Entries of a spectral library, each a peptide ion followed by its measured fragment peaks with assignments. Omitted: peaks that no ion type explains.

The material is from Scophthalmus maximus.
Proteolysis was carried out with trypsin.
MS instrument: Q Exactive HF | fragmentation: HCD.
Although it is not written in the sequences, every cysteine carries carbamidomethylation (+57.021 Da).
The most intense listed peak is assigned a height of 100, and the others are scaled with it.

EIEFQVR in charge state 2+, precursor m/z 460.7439
120.08|47 (Imm-F),
158.09|3 (y1-NH3),
175.12|34 (y1),
215.14|62 (a2),
225.12|17 (b2-H2O),
243.14|10 (b2),
274.19|26 (y2),
276.13|6 (internal-FQ),
354.17|9 (b3-H2O),
385.22|8 (y3-NH3),
402.25|30 (y3),
501.23|3 (b4-H2O),
532.29|5 (y4-NH3),
549.31|64 (y4),
660.35|29 (y5-H2O),
678.36|100 (y5),
791.44|3 (y6)
P(correct): 99%

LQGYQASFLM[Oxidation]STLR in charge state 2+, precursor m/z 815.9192
120.08|30 (Imm-F),
136.08|43 (Imm-Y),
175.12|25 (y1),
225.12|22 (b2-NH3),
242.15|85 (b2),
299.17|51 (b3),
349.15|50 (internal-QGY),
434.24|31 (a4),
462.24|24 (b4),
476.28|18 (y4),
623.31|19 (y5),
736.40|29 (y6),
750.36|21 (y13-H2O^2),
883.47|34 (y7),
970.50|71 (y8),
977.54|38 (y9-CH4SO),
1041.54|86 (y9),
1105.60|30 (y10-CH4SO),
1169.60|71 (y10),
1325.69|49 (y12-CH4SO),
1389.68|100 (y12)
P(correct): 99%